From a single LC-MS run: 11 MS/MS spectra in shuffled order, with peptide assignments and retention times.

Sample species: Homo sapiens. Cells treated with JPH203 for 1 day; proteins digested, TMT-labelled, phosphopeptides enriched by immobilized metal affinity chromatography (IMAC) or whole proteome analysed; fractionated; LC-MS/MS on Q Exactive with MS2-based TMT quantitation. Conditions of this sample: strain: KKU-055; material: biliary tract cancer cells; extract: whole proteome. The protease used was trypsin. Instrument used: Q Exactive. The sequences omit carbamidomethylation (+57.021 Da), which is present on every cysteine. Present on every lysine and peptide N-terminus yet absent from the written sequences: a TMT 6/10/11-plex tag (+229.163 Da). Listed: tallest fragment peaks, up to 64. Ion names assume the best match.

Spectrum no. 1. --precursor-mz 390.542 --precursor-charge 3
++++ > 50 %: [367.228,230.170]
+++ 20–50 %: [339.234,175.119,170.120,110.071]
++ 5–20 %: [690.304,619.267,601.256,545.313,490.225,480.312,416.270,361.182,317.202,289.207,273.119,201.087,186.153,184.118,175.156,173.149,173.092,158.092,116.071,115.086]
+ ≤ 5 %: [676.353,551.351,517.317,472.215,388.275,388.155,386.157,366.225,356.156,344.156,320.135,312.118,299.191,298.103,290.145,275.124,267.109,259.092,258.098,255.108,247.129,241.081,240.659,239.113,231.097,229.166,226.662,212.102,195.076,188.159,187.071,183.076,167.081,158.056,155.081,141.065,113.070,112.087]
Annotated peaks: 110.071 H immonium, 112.087 R-NH3 immonium, 158.092 y1-NH3, 173.092 internal AE-CO, 175.119 y1, 183.076 internal AE-H2O, 184.118 b1^2, 187.071 internal AD, 201.087 internal AE, 230.170 cleaved tag, 231.097 internal EE-CO, 240.659 b2^2, 241.081 internal EE-H2O, 259.092 internal EE, 273.119 y2-NH3, 290.145 y2, 339.234 a1, 344.156 y3-NH3, 361.182 y3, 367.228 b1, 472.215 y4-H2O, 480.312 b2, 490.225 y4, 551.351 b3, 601.256 y5-H2O, 619.267 y5, 690.304 y6
Interpretation: HIAEEADR
P(correct): 99%
Eluted at 38.1 min

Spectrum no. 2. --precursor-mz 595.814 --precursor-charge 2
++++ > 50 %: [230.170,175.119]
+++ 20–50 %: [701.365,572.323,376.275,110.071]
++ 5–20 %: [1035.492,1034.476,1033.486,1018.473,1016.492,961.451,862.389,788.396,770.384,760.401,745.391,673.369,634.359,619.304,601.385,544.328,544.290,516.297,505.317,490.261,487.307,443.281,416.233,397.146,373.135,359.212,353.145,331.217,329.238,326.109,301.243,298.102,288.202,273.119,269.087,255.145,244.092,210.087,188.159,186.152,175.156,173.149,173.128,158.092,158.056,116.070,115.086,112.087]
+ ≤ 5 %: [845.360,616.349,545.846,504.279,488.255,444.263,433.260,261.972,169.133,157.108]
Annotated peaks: 112.087 R-NH3 immonium, 157.108 y1-H2O, 158.092 y1-NH3, 175.119 y1, 230.170 cleaved tag, 273.119 y2-NH3, 301.243 a1, 329.238 b1, 373.135 internal NEE, 443.281 b2, 490.261 y4, 544.328 a3, 572.323 b3, 619.304 y5, 673.369 a4, 701.365 b4, 760.401 a5, 770.384 b5-H2O, 788.396 b5, 845.360 y7-NH3, 862.389 y7
Interpretation: VNEESLDR
P(correct): 99%
Eluted at 56.8 min

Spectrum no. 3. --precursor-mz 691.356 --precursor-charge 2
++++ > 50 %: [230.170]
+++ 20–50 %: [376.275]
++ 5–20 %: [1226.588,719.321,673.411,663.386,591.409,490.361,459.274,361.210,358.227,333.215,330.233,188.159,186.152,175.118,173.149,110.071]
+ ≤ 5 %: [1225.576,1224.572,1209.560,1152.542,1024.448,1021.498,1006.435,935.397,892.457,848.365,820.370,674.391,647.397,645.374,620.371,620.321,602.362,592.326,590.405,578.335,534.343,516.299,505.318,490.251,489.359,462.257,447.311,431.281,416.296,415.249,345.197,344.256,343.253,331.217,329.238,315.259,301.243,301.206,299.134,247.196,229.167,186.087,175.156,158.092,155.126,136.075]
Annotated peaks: 230.170 cleaved tag, 333.215 a1, 361.210 b1, 376.275 y1, 447.311 y2, 462.257 a2, 490.251 b2, 534.343 y3, 645.374 y4-H2O, 663.386 y4, 719.321 b4, 820.370 a5, 848.365 b5, 892.457 y6, 935.397 b6, 1006.435 b7, 1021.498 y7
Interpretation: MENDESAK
P(correct): 99%
Eluted at 53.2 min

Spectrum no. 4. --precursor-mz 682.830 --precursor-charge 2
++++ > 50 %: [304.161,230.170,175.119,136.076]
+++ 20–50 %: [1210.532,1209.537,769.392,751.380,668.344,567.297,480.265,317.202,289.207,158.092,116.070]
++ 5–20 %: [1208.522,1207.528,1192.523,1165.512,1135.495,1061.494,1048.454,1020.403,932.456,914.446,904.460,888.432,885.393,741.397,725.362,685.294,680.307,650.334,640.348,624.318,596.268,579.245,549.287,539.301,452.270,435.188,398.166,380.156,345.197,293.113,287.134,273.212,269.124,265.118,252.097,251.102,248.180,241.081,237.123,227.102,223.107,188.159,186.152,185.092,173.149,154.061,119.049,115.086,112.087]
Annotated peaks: 112.087 R-NH3 immonium, 136.076 Y immonium, 158.092 y1-NH3, 175.119 y1, 223.107 internal YS-CO, 230.170 cleaved tag, 237.123 internal TY-CO, 251.102 internal YS, 265.118 internal TY, 287.134 y2-NH3, 289.207 a1, 293.113 internal YE, 304.161 y2, 317.202 b1, 452.270 a2, 480.265 b2, 539.301 a3, 549.287 b3-H2O, 567.297 b3, 579.245 y4-NH3, 596.268 y4, 640.348 a4, 650.334 b4-H2O, 668.344 b4, 741.397 a5, 751.380 b5-H2O, 769.392 b5, 885.393 y7, 904.460 a6, 914.446 b6-H2O, 932.456 b6, 1048.454 y8, 1061.494 b7
Interpretation: SYSTTYEER
P(correct): 99%
Eluted at 55.4 min

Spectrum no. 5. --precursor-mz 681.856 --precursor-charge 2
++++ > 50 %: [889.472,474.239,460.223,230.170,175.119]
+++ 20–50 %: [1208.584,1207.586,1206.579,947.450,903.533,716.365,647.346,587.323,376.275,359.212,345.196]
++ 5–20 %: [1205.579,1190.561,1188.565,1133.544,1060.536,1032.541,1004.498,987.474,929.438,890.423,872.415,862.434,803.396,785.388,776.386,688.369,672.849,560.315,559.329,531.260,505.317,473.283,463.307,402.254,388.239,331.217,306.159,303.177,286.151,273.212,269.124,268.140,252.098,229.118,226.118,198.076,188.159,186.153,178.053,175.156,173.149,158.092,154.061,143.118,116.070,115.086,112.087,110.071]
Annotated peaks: 112.087 R-NH3 immonium, 158.092 y1-NH3, 175.119 y1, 229.118 internal DL, 230.170 cleaved tag, 286.151 y2-NH3, 303.177 y2, 331.217 a1, 359.212 b1, 473.283 y4, 474.239 b2, 559.329 a3, 560.315 y5, 587.323 b3, 647.346 y6, 672.849 precursor-H2O^2, 688.369 a4, 716.365 b4, 776.386 y7, 785.388 b5-H2O, 803.396 b5, 862.434 a6, 872.415 b6-H2O, 889.472 y8, 890.423 b6, 929.438 b7-H2O, 947.450 b7, 987.474 y9-NH3, 1004.498 y9, 1032.541 a8, 1060.536 b8
Interpretation: EDLESSGLQR
P(correct): 99%
Eluted at 64.5 min

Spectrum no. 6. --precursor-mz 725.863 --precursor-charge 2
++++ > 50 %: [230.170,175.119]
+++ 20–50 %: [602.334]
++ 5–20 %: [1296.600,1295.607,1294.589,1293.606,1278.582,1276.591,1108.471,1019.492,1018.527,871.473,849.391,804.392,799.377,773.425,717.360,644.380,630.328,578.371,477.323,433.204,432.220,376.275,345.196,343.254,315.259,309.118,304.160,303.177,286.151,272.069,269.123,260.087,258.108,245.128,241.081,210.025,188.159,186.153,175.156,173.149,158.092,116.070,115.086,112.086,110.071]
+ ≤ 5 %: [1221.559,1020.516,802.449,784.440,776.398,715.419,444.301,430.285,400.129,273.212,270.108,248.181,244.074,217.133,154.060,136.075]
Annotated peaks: 112.086 R-NH3 immonium, 158.092 y1-NH3, 175.119 y1, 230.170 cleaved tag, 260.087 internal SGD, 286.151 y2-H2O, 304.160 y2, 315.259 a1, 343.254 b1, 430.285 b2, 433.204 y3, 602.334 b4, 715.419 b5, 784.440 b6-H2O, 802.449 b6, 849.391 y7, 871.473 b7-H2O, 1018.527 b8, 1108.471 y10
Interpretation: ISGDLSSEEER
P(correct): 99%
Eluted at 69.0 min

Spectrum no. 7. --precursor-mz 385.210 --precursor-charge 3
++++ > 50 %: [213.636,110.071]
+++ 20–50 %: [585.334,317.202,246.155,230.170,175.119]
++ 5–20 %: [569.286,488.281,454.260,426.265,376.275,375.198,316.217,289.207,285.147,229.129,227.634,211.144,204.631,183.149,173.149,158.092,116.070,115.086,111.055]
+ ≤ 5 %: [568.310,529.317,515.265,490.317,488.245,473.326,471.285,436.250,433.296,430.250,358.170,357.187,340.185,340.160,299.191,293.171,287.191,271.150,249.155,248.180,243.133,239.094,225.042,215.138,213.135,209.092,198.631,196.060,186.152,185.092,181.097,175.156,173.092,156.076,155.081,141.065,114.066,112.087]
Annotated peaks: 110.071 H immonium, 112.087 R-NH3 immonium, 158.092 y1-NH3, 175.119 y1, 183.149 internal PI-CO, 211.144 internal PI, 215.138 internal IE-CO, 227.634 b2^2, 229.129 y2-NH3, 230.170 cleaved tag, 243.133 internal IE, 246.155 y2, 285.147 b3^2, 289.207 a1, 293.171 y5^2, 317.202 b1, 340.185 internal PIE, 357.187 y3-H2O, 358.170 y3-NH3, 375.198 y3, 426.265 a2, 436.250 b2-H2O, 454.260 b2, 488.281 y4, 568.310 y5-NH3, 569.286 b3, 585.334 y5
Interpretation: SHDPIEAR
P(correct): 99%
Eluted at 38.4 min

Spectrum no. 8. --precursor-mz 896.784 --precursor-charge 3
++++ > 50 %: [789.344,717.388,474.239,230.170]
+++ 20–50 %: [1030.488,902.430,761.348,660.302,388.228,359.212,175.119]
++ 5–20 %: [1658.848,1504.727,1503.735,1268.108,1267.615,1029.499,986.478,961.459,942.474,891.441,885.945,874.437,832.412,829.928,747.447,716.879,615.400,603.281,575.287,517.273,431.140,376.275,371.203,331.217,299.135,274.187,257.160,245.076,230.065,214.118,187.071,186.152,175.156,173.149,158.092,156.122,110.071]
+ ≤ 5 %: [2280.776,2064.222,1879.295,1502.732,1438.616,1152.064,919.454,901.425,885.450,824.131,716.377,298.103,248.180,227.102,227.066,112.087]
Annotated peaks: 112.087 R-NH3 immonium, 158.092 y1-NH3, 175.119 y1, 187.071 internal EG, 214.118 internal NV, 227.066 internal DE-H2O, 227.102 internal PE, 230.170 cleaved tag, 245.076 internal DE, 257.160 y2-NH3, 274.187 y2, 331.217 a1, 359.212 b1, 371.203 y3-NH3, 388.228 y3, 431.140 internal DEGE, 474.239 b2, 517.273 y4, 575.287 a3, 603.281 b3, 660.302 b4, 716.377 internal NKED, 716.879 y10^2, 717.388 y6, 761.348 a5, 789.344 b5, 829.928 y12^2, 832.412 y7, 874.437 a6, 885.450 y13-NH3^2, 885.945 y13-NH3^2 isotope, 902.430 b6, 942.474 internal PENKED, 961.459 y8, 986.478 b13^2, 1030.488 b7, 1658.848 y12
Interpretation: EDEGEIQPENKEDSIENVR
P(correct): 99%
Eluted at 83.6 min

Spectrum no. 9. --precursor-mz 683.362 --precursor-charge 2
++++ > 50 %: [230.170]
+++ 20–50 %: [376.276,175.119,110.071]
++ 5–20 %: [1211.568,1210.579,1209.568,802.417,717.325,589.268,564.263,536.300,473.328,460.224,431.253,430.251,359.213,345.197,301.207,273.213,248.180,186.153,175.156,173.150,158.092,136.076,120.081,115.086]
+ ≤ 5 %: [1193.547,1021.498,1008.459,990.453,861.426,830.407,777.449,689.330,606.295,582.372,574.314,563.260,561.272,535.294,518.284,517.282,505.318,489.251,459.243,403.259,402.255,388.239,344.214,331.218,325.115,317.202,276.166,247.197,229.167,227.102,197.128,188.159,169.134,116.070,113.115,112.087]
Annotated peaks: 230.170 cleaved tag, 317.202 a1, 345.197 b1, 376.276 y1, 460.224 b2, 561.272 a3, 589.268 b3, 689.330 a4, 717.325 b4, 777.449 y4, 802.417 a5, 830.407 b5
Interpretation: DDEQLCK
P(correct): 90%
Eluted at 61.9 min

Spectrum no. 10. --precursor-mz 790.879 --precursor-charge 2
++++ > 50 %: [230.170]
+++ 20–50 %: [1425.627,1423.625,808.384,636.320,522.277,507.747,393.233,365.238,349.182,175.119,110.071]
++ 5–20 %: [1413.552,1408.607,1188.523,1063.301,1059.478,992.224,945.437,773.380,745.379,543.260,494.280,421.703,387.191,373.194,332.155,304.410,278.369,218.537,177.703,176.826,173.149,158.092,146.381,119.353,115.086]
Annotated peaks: 110.071 H immonium, 158.092 y1-NH3, 175.119 y1, 230.170 cleaved tag, 332.155 y3-NH3, 349.182 y3, 365.238 a1, 393.233 b1, 494.280 a2, 507.747 b7-H2O^2, 522.277 b2, 543.260 b8-H2O^2, 636.320 b3, 745.379 a4, 773.380 b4, 808.384 y8, 945.437 y9, 1059.478 y10, 1188.523 y11
Interpretation: YENHSATAESSR
P(correct): 99%
Eluted at 36.0 min

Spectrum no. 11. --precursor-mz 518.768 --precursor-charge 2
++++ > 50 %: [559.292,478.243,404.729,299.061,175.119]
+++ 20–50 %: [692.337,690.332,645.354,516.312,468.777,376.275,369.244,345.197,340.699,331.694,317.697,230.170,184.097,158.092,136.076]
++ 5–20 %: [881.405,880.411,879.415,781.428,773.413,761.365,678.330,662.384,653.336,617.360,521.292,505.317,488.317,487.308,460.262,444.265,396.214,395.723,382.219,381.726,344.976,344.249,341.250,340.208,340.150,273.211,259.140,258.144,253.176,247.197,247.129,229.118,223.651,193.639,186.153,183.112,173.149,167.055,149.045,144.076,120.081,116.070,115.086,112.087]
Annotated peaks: 112.087 R-NH3 immonium, 158.092 y1-NH3, 175.119 y1, 230.170 cleaved tag, 259.140 y2-NH3, 345.197 b1, 444.265 b2, 478.243 y4, 559.292 b3, 690.332 b4, 692.337 y6, 761.365 b5
Interpretation: DVDMATR
P(correct): 99%
Eluted at 52.5 min